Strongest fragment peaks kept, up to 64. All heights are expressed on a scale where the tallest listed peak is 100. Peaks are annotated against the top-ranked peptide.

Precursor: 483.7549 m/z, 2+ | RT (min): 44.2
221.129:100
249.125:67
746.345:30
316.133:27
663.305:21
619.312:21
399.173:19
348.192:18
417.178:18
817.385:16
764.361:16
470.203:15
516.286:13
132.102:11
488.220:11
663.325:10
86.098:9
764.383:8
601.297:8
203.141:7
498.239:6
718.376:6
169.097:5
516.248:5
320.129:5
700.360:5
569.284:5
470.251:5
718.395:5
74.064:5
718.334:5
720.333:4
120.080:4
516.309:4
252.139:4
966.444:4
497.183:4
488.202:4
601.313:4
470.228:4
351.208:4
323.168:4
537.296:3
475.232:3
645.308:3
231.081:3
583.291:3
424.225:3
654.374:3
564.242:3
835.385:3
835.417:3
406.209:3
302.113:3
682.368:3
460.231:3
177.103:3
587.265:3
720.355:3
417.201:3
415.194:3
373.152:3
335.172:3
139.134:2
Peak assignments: 132.102 y1 | 203.141 y2 | 619.312 y6 | 718.376 y7 | 249.125 b2 | 348.192 b3 | 516.286 b5 | 663.325 b6 | 764.361 b7 | 835.417 b8 | 601.297 y6-H2O | 700.360 y7-H2O | 645.308 b6-H2O | 746.345 b7-H2O | 817.385 b8-H2O | 221.129 a2 | 475.232 precursor-NH3 2+ | 169.097 int. PA | 316.133 int. PAM(+15.99) | 320.129 int. AM(+15.99)T | 488.220 int. PAM(+15.99)TA | 86.098 imm L/I | 120.080 imm F
Match: TFVPAM(+15.99)TAI - firm, 99%
Modifications: oxidation on M6
Error: +6.2 ppm
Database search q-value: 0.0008
From protein: Mediator of RNA polymerase II transcription subunit 15 (MED15, Q96RN5)
Measured neutral mass: 965.495 Da

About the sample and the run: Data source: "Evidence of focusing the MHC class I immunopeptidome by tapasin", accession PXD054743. Sample source (organism): Homo sapiens. Sample conditions: strain: LCL 721.220; material: B-lymphoblast cell line; genotype: HLA-B*44:05 with tapasin; extract: MHC class I immunoaffinity purified peptides, acid eluted; fraction: 4. Protease digestion: not performed. Source instrument: TripleTOF 5600.